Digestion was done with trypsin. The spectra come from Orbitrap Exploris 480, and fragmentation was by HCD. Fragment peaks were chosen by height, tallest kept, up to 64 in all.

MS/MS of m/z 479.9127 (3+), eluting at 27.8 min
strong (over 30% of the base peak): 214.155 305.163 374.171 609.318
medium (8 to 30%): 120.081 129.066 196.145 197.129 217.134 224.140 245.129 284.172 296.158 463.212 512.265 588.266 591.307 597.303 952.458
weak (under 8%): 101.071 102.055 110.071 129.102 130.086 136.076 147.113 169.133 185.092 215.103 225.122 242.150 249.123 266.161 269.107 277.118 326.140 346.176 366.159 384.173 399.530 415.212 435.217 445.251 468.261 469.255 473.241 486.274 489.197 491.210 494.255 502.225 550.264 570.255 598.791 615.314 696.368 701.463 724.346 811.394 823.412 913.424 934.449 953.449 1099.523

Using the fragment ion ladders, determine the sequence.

Converting the precursor at m/z 479.9127 (3+) to neutral mass gives 1436.716 Da.

The y series is read from the C-terminus and starts from water plus a proton (19.018):
y1 147.113: +128.095 = K
y2 284.172: +137.059 = H
y3 415.212: +131.040 = M
y4 512.265: +97.053 = P
y5 609.318: +97.053 = P
y6 724.346: +115.028 = D
y7 823.412: +99.066 = V
y8 952.458: +129.046 = E
y9 1099.523: +147.065 = F
What is left from the last y ion to MH+: 338.20 = a gap (residues unknown)

b ladder as read from the N-terminus, with a proton (1.007) as the base:
b2 242.150: +241.143 = a gap, perhaps L/I + Q
b4 486.274: +244.124 = a gap, perhaps F + P, or L/I + M
b5 615.314: +129.040 = E

Across the two ladders, b 242.150 to the complement of y 1099.523: 97.06 = P

That gives {241.143}PFEVDPPMHK; these steps do not settle the rest.

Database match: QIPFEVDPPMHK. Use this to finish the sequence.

Gap 241.143 -> QI (241.143)
The whole peptide comes to 1436.712 Da, against 1436.716 measured.

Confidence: 0.99
Assigned peaks: y1 147.113 | y2 284.172 | y3 415.212 | y4 512.265 | y5 609.318 | y5(2+) 305.163 | y6 724.346 | y7 823.412 | y8 952.458 | y9 1099.523 | y9(2+) 550.264 | y10(2+) 598.791 | y10(3+) 399.530 | b2 242.150 | b4 486.274 | b5 615.314 | y1-H2O 129.102 | y1-NH3 130.086 | y2-H2O 266.161 | y4-H2O 494.255 | y8-H2O 934.449 | b2-H2O 224.140 | b2-NH3 225.122 | b4-H2O 468.261 | b5-H2O 597.303 | b6-H2O 696.368 | b7-H2O 811.394 | a1 101.071 | a2 214.155 | internal-VD 215.103 | internal-PF-CO 217.134 | internal-PF 245.129 | internal-FE-CO 249.123 | internal-MH 269.107 | internal-FE 277.118 | internal-PMH 366.159 | internal-PFE 374.171 | internal-PPMH 463.212 | internal-PFEV 473.241 | internal-FEVD 491.210 | internal-PFEVD 588.266 | Imm-E 102.055 | Imm-H 110.071 | Imm-F 120.081